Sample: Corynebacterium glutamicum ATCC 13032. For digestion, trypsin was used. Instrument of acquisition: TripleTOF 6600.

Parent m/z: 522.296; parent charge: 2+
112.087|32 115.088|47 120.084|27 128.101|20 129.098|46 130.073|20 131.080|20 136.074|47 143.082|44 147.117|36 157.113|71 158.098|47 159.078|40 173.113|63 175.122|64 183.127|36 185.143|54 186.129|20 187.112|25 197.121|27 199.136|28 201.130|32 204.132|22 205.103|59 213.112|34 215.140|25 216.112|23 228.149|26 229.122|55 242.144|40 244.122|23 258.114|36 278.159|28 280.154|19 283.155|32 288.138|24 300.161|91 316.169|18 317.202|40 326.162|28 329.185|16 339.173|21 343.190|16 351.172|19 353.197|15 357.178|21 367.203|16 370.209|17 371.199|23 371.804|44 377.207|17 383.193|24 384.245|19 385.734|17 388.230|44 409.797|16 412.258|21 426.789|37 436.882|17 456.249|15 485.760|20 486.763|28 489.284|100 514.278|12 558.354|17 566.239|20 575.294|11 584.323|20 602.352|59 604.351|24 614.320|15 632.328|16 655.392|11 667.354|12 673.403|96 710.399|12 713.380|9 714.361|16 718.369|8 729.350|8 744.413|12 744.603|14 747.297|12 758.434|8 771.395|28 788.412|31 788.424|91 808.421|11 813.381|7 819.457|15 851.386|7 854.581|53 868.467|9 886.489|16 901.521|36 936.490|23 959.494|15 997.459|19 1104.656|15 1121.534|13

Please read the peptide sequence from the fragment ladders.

Taking the precursor at m/z 522.296 with its charge of 2+, we get a neutral mass of 1042.577 Da.

y fragments, read from the C-terminus, starting with one water and one proton (19.018):
y1 175.122: +156.104 = R
y? 388.230: +213.108 = maybe G + R, or N + V; order not shown
y? 489.284: +101.054 = T
y? 602.352: +113.068 = L/I
y? 673.403: +71.051 = A
y? 788.424: +115.021 = D
y? 901.521: +113.097 = L/I
Final y -> MH+: 142.06 = a mass that would fit A + A

b series, read from the N-terminus, starting from a proton (1.007):
b2 143.082: +142.075 = a mass that would fit A + A
b4 371.199: +228.117 = maybe D + L/I, or E + V; order not shown

What the steps support is {142.075}LDALT{213.108}R; they leave the rest open. Each L may be isoleucine.

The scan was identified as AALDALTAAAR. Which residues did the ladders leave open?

Gap 142.075 -> AA (142.074)
Gap 213.108 -> AAA (213.111)
Whole peptide: calculated 1042.577 Da, measured 1042.577.

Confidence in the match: 99%
Peak identities:
175.122,y1
388.230,y4
489.284,y5
602.352,y6
673.403,y7
788.424,y8
901.521,y9
143.082,b2
371.199,b4
228.149,y2-H2O
655.392,y7-H2O
771.395,y8-NH3
115.088,a2
112.087,immonium R-NH3